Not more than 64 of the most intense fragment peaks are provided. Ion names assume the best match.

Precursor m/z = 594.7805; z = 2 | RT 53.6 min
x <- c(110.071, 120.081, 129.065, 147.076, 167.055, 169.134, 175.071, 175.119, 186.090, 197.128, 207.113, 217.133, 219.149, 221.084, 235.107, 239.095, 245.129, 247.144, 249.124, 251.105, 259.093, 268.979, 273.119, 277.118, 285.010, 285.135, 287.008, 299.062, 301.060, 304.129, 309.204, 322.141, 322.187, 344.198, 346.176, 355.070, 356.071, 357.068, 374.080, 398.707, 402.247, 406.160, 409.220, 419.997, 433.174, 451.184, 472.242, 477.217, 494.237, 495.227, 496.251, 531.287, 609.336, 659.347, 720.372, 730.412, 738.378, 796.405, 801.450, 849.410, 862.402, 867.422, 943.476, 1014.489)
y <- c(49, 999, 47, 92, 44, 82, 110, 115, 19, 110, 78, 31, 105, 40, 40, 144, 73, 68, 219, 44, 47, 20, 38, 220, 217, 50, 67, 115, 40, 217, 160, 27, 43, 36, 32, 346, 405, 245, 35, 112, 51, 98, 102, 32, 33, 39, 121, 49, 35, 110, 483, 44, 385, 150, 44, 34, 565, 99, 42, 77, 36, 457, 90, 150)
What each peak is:
120.081  imm F
147.076  a2
175.071  b2
175.119  y1
207.113  int. SF-CO
235.107  int. SF
249.124  int. FE-CO
259.093  int. EE
277.118  int. FE
304.129  b3-H2O
322.141  b3
322.187  y2
406.160  int. FEE
409.220  y3
433.174  b4-H2O
451.184  b4
496.251  y4
609.336  y5
720.372  y6-H2O
738.378  y6
849.410  y7-H2O
867.422  y7
1014.489  y8
Call: SSFEEISSFR 99%
Error: +0.5 ppm | Share of listed intensity explained: 56% | Cleavages seen: 8 of 9 | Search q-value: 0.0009 | Observed mass: 1187.546 Da | Residues the ladder does not order: none

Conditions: Experimental condition: organism: Medusavirus; material: purified virus particles; extract: whole virion proteins, tryptic digest; genome: AP018495. The protease used was trypsin. These spectra were measured on Q Exactive Plus.